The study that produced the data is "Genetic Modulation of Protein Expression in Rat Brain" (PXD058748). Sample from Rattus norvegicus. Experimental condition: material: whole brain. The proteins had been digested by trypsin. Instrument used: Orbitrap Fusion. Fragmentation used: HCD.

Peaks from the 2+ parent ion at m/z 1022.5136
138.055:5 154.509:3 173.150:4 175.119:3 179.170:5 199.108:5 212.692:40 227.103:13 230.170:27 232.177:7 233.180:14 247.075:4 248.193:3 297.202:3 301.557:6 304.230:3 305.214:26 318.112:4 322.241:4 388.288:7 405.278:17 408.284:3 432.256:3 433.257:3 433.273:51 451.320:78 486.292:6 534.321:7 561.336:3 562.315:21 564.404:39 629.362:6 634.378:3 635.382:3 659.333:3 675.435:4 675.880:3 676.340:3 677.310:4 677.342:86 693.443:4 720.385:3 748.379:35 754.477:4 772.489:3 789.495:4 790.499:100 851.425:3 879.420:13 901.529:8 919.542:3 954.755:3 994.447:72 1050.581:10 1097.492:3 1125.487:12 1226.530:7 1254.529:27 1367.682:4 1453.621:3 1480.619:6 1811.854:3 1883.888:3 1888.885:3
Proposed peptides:
- [+304.2071]-QEDAMDMEPEIK[+304.2071] - 0.99
Modifications: a TMTpro tag on the N-terminus and a TMTpro tag on K12 | Elemental formula: C74[13C]14H144N16[15N]4O30S2 | Theoretical neutral mass: 2043.0150 Da | Bonds covered: 11 of 11 | Observed mass: 2043.013 Da | Residues whose order the peaks leave open: none
Assignments: 451.32 -> y1 +K[+304.2071], 564.40 -> y2 +I, 693.44 -> y3 +E, 790.50 -> y4 +P, 919.54 -> y5 +E, 1050.58 -> y6 +M, 1367.68 -> y9 +AMD, 433.27 -> b1 +[+304.2071]-Q, 562.32 -> b2 +E, 677.34 -> b3 +D, 748.38 -> b4 +A, 879.42 -> b5 +M, 994.45 -> b6 +D, 1125.49 -> b7 +M, 1254.53 -> b8 +E, 1480.62 -> b10 +PE, 675.44 -> y3-H2O, 772.49 -> y4-H2O, 901.53 -> y5-H2O, 659.33 -> b3-H2O, 405.28 -> a1, 534.32 -> a2, 720.39 -> a4, 851.43 -> a5, 1097.49 -> a7, 1226.53 -> a8, 199.11 -> internal-EP-CO, 227.10 -> internal-EP, 247.08 -> internal-MD, 318.11 -> internal-DAM, 305.21 -> whole tag